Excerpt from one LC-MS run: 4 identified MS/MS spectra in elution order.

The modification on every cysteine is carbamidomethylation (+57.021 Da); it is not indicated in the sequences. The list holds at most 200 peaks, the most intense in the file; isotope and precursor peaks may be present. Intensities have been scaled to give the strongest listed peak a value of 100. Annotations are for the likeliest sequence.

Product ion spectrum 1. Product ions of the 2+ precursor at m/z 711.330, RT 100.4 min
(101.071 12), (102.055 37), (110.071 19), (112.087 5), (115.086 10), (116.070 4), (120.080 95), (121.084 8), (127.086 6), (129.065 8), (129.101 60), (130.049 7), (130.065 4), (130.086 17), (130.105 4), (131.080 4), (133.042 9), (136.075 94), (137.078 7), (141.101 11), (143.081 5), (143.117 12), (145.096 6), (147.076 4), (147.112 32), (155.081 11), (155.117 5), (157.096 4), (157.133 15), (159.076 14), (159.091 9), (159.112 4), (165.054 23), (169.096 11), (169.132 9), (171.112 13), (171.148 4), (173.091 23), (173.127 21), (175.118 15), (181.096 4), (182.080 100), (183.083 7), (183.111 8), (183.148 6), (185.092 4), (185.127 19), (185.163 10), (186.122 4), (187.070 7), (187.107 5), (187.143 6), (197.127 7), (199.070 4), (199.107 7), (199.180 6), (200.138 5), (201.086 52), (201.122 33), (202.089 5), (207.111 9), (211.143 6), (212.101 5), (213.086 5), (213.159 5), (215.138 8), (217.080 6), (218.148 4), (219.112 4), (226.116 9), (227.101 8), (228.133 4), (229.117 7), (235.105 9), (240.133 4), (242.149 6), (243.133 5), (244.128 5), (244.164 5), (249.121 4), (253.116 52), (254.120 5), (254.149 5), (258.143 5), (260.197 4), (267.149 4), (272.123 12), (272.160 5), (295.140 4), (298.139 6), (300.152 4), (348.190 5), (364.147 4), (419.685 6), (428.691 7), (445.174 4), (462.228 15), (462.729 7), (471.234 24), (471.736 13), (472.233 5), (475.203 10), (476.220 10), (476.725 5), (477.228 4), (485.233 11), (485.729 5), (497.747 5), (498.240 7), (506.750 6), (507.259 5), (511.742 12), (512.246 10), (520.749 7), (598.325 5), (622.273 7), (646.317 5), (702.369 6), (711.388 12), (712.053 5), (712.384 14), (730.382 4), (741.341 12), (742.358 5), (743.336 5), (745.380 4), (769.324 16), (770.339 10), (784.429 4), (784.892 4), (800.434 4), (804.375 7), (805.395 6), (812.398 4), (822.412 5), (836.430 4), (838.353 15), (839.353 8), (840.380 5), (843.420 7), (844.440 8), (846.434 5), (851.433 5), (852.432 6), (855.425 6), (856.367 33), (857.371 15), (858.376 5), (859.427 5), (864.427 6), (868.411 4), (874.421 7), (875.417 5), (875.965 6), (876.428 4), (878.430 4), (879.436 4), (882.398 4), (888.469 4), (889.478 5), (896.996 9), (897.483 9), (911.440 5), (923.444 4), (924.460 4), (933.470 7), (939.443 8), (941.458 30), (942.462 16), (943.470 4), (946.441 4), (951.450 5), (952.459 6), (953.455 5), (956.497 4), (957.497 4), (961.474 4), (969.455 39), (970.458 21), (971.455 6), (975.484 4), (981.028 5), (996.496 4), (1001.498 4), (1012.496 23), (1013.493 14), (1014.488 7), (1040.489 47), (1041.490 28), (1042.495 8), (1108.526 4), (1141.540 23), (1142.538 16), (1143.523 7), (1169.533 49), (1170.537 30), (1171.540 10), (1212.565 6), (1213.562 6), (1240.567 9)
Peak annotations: 182.080 is y_1 +Y | 253.116 is y_2 +A | 159.076 is b_2 +TG | 475.203 is b_4 +CR | 622.273 is b_5 +F | 856.367 is b_7 +FS | 428.691 is b_7²⁺ | 969.455 is b_8 +L | 485.233 is b_8²⁺ | 1040.489 is b_9 +A | 520.749 is b_9²⁺ | 1169.533 is b_10 +E | 1240.567 is b_11 +A | 235.105 is y_2-H2O | 364.147 is y_3-H2O | 838.353 is b_7-H2O | 419.685 is b_7-H2O²⁺ | 951.450 is b_8-H2O | 511.742 is b_9-H2O²⁺ | 131.080 is a_2 | 941.458 is a_8 | 1012.496 is a_9 | 1141.540 is a_10 | 254.149 is internal-SLA-H2O | 272.123 is internal-AEA | 272.160 is internal-SLA | 348.190 is internal-FSL | 102.055 is immonium E | 112.087 is immonium R-NH3 | 120.080 is immonium F | 133.042 is immonium C(cam) | 136.075 is immonium Y | 121.084 is immonium F 13C | 137.078 is immonium Y 13C | 183.083 is y_1 13C | 254.120 is y_2 13C | 512.246 is b_9-H2O²⁺ 13C | 839.353 is b_7-H2O 13C | 857.371 is b_7 13C | 858.376 is b_7 13C2 | 942.462 is a_8 13C | 943.470 is a_8 13C2 | 952.459 is b_8-H2O 13C | 953.455 is b_8-H2O 13C2 | 970.458 is b_8 13C | 971.455 is b_8 13C2 | 1013.493 is a_9 13C | 1014.488 is a_9 13C2 | 1041.490 is b_9 13C | 1042.495 is b_9 13C2 | 1142.538 is a_10 13C | 1170.537 is b_10 13C | 1171.540 is b_10 13C2
Sequence: TGCRFFSLAEAY
ID confidence: near certain
Runners-up: -

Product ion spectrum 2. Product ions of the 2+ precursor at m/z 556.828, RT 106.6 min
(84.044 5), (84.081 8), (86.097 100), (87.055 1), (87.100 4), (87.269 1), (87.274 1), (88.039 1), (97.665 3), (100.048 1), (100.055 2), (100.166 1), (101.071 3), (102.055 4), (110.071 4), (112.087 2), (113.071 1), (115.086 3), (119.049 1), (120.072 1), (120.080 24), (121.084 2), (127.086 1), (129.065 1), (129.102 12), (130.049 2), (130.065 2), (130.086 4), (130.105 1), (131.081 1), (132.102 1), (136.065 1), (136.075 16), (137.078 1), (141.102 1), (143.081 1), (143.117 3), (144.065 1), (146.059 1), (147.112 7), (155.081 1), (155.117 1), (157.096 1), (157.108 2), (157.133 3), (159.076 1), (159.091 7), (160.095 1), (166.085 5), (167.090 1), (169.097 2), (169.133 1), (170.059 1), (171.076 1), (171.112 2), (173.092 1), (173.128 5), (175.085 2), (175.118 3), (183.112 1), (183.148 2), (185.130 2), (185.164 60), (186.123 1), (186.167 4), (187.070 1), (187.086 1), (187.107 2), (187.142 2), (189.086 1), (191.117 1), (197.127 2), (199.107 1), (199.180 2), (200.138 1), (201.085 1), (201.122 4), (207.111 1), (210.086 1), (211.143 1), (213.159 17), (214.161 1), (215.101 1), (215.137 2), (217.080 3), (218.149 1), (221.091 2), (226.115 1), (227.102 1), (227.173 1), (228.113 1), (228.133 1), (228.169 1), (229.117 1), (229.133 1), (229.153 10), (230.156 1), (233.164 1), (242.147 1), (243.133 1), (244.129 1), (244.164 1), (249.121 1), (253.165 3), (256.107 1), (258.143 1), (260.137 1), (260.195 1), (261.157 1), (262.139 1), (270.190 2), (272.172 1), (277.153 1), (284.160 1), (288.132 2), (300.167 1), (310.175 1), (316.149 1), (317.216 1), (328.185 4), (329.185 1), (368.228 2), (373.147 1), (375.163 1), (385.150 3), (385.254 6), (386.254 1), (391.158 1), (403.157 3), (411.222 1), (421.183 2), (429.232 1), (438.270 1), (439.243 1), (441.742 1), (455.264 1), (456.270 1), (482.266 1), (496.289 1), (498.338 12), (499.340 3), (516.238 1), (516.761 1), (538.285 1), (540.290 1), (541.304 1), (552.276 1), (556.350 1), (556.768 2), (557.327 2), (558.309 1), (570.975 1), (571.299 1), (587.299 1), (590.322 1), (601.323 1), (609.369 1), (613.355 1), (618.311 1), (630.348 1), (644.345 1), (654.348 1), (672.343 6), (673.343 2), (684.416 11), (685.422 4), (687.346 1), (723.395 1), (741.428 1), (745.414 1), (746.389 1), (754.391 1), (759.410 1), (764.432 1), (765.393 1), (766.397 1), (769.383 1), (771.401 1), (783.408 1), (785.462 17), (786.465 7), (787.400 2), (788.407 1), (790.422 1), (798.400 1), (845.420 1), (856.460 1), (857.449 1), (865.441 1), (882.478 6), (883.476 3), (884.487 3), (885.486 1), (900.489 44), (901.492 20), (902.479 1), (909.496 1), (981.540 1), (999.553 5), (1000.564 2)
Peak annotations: 132.102 is y_1 +L | 229.153 is y_2 +P | 385.254 is y_3 +R | 498.338 is y_4 +L | 684.416 is y_5 +W | 785.462 is y_6 +T | 900.489 is y_7 +D | 999.553 is y_8 +V | 213.159 is b_2 +LV | 328.185 is b_3 +D | 429.232 is b_4 +T | 981.540 is b_8 | 211.143 is y_2-H2O | 368.228 is y_3-NH3 | 882.478 is y_7-H2O | 441.742 is y_7-H2O²⁺ | 310.175 is b_3-H2O | 411.222 is b_4-H2O | 185.164 is a_2 | 187.107 is internal-VD-CO | 189.086 is internal-DT-CO | 215.101 is internal-VD | 217.080 is internal-DT | 260.137 is internal-TW-CO | 270.190 is internal-LR | 272.172 is internal-WL-CO | 288.132 is internal-TW | 300.167 is internal-WL | 316.149 is internal-VDT | 385.150 is internal-DTW-H2O | 403.157 is internal-DTW | 456.270 is internal-WLR | 86.097 is immonium L/I | 88.039 is immonium D | 112.087 is immonium R-NH3 | 159.091 is immonium W | 87.100 is immonium L/I 13C | 160.095 is immonium W 13C | 186.167 is a_2 13C | 214.161 is b_2 13C | 230.156 is y_2 13C | 329.185 is b_3 13C | 386.254 is y_3 13C | 499.340 is y_4 13C | 685.422 is y_5 13C | 786.465 is y_6 13C | 883.476 is y_7-H2O 13C | 884.487 is y_7-H2O 13C2 | 885.486 is y_7-H2O 13C3 | 901.492 is y_7 13C | 1000.564 is y_8 13C
Sequence: LVDTWLRPL
ID confidence: near certain
Runners-up: -

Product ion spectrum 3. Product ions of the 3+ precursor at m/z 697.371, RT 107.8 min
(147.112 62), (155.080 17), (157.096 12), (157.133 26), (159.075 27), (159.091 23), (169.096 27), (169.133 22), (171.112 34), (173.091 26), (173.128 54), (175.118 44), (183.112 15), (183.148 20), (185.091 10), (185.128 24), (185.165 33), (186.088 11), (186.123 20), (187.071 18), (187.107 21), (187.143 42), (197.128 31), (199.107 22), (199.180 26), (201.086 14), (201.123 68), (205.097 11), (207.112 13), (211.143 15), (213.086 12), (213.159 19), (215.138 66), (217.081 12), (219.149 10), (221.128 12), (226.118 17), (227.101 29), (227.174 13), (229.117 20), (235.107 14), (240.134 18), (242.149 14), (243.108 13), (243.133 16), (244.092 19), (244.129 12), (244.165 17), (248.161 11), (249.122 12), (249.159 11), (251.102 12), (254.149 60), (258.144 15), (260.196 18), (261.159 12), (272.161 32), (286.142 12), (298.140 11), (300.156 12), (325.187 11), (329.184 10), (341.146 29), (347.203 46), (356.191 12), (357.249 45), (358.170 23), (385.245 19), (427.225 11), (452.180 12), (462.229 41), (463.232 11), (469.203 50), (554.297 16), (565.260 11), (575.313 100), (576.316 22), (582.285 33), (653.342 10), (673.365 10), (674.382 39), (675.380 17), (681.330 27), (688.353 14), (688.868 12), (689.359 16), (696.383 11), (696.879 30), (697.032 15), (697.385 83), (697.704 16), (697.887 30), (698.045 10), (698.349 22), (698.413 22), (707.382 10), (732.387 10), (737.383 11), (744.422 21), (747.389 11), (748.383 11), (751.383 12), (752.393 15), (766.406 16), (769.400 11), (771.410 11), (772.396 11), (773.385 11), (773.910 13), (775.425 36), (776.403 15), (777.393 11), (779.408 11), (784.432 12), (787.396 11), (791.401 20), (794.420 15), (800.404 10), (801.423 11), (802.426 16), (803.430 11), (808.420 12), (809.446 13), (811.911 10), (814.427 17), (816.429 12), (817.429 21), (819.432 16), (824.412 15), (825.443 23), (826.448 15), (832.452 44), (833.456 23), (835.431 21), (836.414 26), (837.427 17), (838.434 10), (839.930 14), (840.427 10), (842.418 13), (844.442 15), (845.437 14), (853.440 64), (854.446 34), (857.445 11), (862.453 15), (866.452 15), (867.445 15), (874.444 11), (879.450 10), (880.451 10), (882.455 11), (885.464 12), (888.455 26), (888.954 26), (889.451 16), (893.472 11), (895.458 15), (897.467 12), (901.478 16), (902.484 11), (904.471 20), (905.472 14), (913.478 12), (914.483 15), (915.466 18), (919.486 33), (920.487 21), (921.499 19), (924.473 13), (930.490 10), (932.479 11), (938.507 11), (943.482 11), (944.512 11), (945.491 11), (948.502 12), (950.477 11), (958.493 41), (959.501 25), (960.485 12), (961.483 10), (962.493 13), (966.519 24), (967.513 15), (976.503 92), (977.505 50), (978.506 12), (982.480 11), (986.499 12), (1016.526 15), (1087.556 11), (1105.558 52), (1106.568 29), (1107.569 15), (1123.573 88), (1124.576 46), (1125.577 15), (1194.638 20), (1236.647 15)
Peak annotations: 175.118 is y_1 +R | 347.203 is y_3 +TA | 462.229 is y_4 +D | 575.313 is y_5 +L | 674.382 is y_6 +V | 775.425 is y_7 +T | 832.452 is y_8 +G | 919.486 is y_9 +S | 976.503 is y_10 +G | 1123.573 is y_11 +F | 1236.647 is y_12 +I | 215.138 is b_2 +IT | 272.161 is b_3 +G | 385.245 is b_4 +L | 853.440 is b_8 | 966.519 is b_9 +I | 329.184 is y_6-NH3²⁺ | 901.478 is y_9-H2O | 958.493 is y_10-H2O | 1105.558 is y_11-H2O | 197.128 is b_2-H2O | 254.149 is b_3-H2O | 835.431 is b_8-H2O | 836.414 is b_8-NH3 | 948.502 is b_9-H2O | 187.143 is a_2 | 244.165 is a_3 | 357.249 is a_4 | 825.443 is a_8 | 697.032 is parent³⁺ | 155.080 is internal-TA-H2O | 159.075 is internal-TG | 171.112 is internal-GL | 173.091 is internal-TA | 173.128 is internal-TV-CO | 183.112 is internal-TV-H2O | 183.148 is internal-LP-CO | 185.165 is internal-VL-CO | 199.107 is internal-PE-CO | 201.123 is internal-TV | 205.097 is internal-FG | 211.143 is internal-LP | 213.159 is internal-VL | 217.081 is internal-DT | 227.101 is internal-PE | 229.117 is internal-LD | 240.134 is internal-GTV-H2O | 242.149 is internal-QI | 243.108 is internal-NQ | 244.092 is internal-EN | 258.144 is internal-GTV | 261.159 is internal-IF | 341.146 is internal-PEN | 356.191 is internal-NQI | 469.203 is internal-PENQ | 582.285 is internal-PENQI | 463.232 is y_4 13C | 576.316 is y_5 13C | 675.380 is y_6 13C | 826.448 is a_8 13C | 833.456 is y_8 13C | 854.446 is b_8 13C | 902.484 is y_9-H2O 13C | 920.487 is y_9 13C | 959.501 is y_10-H2O 13C | 977.505 is y_10 13C | 978.506 is y_10 13C2 | 1106.568 is y_11-H2O 13C | 1107.569 is y_11-H2O 13C2 | 1124.576 is y_11 13C | 1125.577 is y_11 13C2
Sequence: ITGLPENQIFGSGTVLDTAR as its M+1 isotope
ID confidence: near certain
Runners-up: -

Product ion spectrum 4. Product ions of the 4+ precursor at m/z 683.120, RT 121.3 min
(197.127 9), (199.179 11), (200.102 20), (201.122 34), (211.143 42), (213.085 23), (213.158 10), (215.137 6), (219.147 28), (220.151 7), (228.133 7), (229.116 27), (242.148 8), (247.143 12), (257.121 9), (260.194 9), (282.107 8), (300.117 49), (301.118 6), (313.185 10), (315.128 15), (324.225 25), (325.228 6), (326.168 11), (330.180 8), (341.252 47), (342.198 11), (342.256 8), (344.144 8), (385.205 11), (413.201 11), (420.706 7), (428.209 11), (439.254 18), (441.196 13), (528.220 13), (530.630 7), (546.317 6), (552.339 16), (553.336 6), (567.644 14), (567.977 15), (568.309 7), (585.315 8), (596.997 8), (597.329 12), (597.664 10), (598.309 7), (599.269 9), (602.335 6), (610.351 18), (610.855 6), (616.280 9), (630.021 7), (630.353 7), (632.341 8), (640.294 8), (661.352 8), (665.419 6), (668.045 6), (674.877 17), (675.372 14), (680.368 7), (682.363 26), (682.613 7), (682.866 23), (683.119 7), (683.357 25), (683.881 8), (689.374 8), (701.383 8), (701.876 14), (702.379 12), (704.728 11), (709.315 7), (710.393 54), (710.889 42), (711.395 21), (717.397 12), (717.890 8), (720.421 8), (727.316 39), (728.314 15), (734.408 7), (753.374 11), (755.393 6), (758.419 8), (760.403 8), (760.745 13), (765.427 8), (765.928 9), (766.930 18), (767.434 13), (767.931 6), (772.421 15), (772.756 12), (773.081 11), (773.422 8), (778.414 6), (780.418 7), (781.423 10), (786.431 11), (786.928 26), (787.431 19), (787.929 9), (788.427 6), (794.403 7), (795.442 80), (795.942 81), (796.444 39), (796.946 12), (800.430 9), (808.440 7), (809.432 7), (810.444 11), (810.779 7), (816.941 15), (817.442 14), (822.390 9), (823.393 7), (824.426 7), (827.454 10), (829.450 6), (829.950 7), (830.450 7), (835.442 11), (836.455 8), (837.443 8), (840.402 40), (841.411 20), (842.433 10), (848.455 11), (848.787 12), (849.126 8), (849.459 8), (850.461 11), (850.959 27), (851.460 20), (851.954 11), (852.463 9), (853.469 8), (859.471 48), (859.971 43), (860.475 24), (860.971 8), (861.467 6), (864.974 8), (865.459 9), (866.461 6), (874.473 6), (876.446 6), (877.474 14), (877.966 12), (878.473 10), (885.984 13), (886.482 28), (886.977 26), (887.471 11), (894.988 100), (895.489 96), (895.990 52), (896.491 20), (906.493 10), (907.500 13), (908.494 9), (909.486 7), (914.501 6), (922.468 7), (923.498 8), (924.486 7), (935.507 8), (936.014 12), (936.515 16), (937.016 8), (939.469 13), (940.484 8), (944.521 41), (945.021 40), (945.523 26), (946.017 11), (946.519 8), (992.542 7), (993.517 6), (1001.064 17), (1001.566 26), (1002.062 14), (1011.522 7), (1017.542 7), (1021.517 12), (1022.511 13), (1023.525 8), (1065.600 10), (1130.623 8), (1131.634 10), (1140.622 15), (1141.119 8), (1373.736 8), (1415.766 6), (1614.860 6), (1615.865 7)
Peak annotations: 546.317 is y_9²⁺ | 610.351 is y_10²⁺ +Q | 674.877 is y_11²⁺ +E | 710.393 is y_12²⁺ +A | 766.930 is y_13²⁺ +I | 795.442 is y_14²⁺ +G | 530.630 is y_14³⁺ | 859.471 is y_15²⁺ +Q | 894.988 is y_16²⁺ +A | 596.997 is y_16³⁺ | 944.521 is y_17²⁺ +V | 630.021 is y_17³⁺ | 1001.064 is y_18²⁺ +L | 772.421 is y_21³⁺ +DAQ | 848.455 is y_23³⁺ +DL | 300.117 is b_3 +SPD | 413.201 is b_4 +L | 528.220 is b_5 +D | 599.269 is b_6 +A | 727.316 is b_7 +Q | 840.402 is b_8 +L | 939.469 is b_9 +V | 701.383 is y_12-H2O²⁺ | 701.876 is y_12-NH3²⁺ | 758.419 is y_13-NH3²⁺ | 786.431 is y_14-H2O²⁺ | 786.928 is y_14-NH3²⁺ | 850.461 is y_15-H2O²⁺ | 850.959 is y_15-NH3²⁺ | 885.984 is y_16-H2O²⁺ | 886.482 is y_16-NH3²⁺ | 935.507 is y_17-H2O²⁺ | 936.014 is y_17-NH3²⁺ | 992.542 is y_18-NH3²⁺ | 282.107 is b_3-H2O | 709.315 is b_7-H2O | 822.390 is b_8-H2O | 385.205 is a_4 | 682.613 is parent⁴⁺ | 200.102 is internal-AQ | 201.122 is internal-DL-CO | 213.085 is internal-PD | 213.158 is internal-LV | 229.116 is internal-DL | 242.148 is internal-QL | 257.121 is internal-AQG | 313.185 is internal-AQL | 315.128 is internal-DAQ | 326.168 is internal-PDL | 344.144 is internal-DLD | 428.209 is internal-LDAQ | 441.196 is internal-PDLD | 640.294 is internal-PDLDAQ | 301.118 is b_3 13C | 597.329 is y_16³⁺ 13C | 597.664 is y_16³⁺ 13C2 | 610.855 is y_10²⁺ 13C | 630.353 is y_17³⁺ 13C | 682.866 is parent⁴⁺ 13C | 683.119 is parent⁴⁺ 13C2 | 702.379 is y_12-NH3²⁺ 13C | 710.889 is y_12²⁺ 13C | 711.395 is y_12²⁺ 13C2 | 728.314 is b_7 13C | 767.434 is y_13²⁺ 13C | 767.931 is y_13²⁺ 13C2 | 772.756 is y_21³⁺ 13C | 787.431 is y_14-NH3²⁺ 13C | 787.929 is y_14-NH3²⁺ 13C2 | 788.427 is y_14-NH3²⁺ 13C3 | 795.942 is y_14²⁺ 13C | 796.444 is y_14²⁺ 13C2 | 796.946 is y_14²⁺ 13C3 | 823.393 is b_8-H2O 13C | 841.411 is b_8 13C | 848.787 is y_23³⁺ 13C | 849.126 is y_23³⁺ 13C2 | 849.459 is y_23³⁺ 13C3 | 851.460 is y_15-NH3²⁺ 13C | 859.971 is y_15²⁺ 13C | 860.475 is y_15²⁺ 13C2 | 860.971 is y_15²⁺ 13C3 | 886.977 is y_16-NH3²⁺ 13C | 887.471 is y_16-NH3²⁺ 13C2 | 895.489 is y_16²⁺ 13C | 895.990 is y_16²⁺ 13C2 | 896.491 is y_16²⁺ 13C3 | 936.515 is y_17-NH3²⁺ 13C | 937.016 is y_17-NH3²⁺ 13C2 | 945.021 is y_17²⁺ 13C | 945.523 is y_17²⁺ 13C2 | 946.017 is y_17²⁺ 13C3 | 1001.566 is y_18²⁺ 13C | 1002.062 is y_18²⁺ 13C2
Sequence: SPDLDAQLVAQGIAEQLASRVSFRR as its M+2 isotope
ID confidence: near certain
Runners-up: -

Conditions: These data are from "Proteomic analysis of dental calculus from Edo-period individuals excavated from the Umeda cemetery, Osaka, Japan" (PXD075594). The enzyme used for digestion was trypsin. Fragmentation by HCD; spectra measured on Q Exactive Plus.